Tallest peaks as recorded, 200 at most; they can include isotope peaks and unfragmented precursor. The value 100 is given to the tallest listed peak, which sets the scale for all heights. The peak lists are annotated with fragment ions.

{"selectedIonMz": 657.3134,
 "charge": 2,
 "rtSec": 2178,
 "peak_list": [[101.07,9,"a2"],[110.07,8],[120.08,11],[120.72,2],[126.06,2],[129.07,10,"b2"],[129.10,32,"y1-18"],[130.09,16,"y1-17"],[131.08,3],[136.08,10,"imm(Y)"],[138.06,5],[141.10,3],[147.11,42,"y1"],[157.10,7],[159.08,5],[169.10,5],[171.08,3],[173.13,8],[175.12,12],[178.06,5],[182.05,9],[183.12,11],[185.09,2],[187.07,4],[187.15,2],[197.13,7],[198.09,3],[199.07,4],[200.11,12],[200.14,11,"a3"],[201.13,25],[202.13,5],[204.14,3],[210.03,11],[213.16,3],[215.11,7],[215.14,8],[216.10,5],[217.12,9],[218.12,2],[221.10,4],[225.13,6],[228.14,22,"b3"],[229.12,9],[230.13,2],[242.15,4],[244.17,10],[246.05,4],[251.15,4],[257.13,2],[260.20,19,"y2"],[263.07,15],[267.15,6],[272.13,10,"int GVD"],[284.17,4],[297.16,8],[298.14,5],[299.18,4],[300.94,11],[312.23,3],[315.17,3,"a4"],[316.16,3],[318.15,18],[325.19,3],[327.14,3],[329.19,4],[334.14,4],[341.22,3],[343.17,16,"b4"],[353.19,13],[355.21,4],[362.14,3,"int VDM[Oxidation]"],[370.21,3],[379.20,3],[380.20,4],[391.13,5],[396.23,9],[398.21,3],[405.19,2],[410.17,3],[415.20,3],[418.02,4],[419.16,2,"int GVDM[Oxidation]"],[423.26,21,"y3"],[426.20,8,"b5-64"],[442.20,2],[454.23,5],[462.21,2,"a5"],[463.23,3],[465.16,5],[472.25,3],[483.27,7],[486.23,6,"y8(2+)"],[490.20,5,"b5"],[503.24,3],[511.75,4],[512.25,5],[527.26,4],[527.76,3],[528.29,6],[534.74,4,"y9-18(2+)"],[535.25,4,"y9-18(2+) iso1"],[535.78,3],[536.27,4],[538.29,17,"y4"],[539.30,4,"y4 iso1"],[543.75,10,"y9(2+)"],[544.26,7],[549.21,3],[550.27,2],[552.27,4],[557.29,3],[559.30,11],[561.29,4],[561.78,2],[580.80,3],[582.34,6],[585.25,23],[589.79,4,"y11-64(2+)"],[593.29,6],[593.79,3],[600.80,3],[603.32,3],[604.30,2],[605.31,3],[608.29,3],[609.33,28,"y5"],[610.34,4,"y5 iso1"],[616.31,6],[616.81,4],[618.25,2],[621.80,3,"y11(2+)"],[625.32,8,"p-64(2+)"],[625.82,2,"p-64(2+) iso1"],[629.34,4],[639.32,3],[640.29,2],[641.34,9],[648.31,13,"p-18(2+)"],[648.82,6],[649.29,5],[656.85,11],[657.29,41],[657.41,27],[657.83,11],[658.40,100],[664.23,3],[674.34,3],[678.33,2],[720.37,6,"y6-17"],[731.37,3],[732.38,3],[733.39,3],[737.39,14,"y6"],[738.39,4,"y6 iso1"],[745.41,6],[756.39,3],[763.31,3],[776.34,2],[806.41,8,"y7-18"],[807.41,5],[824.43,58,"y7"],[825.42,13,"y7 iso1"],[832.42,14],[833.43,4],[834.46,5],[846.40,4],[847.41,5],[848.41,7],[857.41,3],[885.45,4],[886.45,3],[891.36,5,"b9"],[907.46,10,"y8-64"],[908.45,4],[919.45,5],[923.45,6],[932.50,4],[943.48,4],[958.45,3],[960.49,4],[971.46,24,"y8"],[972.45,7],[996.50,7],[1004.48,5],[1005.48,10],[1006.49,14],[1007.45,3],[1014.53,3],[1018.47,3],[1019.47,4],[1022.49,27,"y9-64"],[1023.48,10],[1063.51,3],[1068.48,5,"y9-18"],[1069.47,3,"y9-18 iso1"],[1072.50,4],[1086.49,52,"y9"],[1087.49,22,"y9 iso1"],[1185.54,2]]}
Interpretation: AGVDM[Oxidation]SQADYLK
Estimated confidence: very strong, 99%
Explained intensity: 38%; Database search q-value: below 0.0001; Precursor neutral mass: 1312.612 Da; Residues whose order the peaks leave open: none

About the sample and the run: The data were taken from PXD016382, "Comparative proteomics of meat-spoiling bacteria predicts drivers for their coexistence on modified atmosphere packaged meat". Experimental condition: material: bacterial cells; medium: meat simulation medium; time: exponential growth phase. Digestion of the proteins employed trypsin. Fragmentation by HCD; spectra measured on Q Exactive HF-X.